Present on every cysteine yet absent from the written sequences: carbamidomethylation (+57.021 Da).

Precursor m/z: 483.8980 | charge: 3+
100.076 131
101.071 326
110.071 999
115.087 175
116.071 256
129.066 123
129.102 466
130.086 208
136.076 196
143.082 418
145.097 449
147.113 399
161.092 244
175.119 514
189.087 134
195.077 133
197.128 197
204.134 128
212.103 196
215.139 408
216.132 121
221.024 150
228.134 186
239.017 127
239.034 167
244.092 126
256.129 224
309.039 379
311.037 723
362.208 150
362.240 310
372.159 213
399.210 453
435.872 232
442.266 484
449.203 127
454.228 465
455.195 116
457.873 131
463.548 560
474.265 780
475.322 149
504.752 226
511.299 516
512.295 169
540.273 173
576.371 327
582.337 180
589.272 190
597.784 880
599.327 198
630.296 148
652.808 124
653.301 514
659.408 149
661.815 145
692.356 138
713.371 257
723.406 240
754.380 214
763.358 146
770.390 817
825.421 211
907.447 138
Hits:
1) (+26)-TQDATHGNSLSHR (prob. 80%)
Measured neutral mass: 1448.672 Da
Labelled peaks: a1 100.08; imm(Q) 101.07; imm(H) 110.07; y1 175.12; a2 228.13; b2 256.13; y3 399.21; y8^2 454.23; y9^2 504.75; y4 512.30; y10^2 540.27; y11-NH3^2 589.27; y11^2 597.78; y5 599.33; y12-H2O^2 652.81; y12-NH3^2 653.30; y12^2 661.82; y6 713.37; y7 770.39; y8 907.45

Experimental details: Protein digestion was performed with trypsin. MS instrument: Orbitrap Exploris 480 | fragmentation: HCD.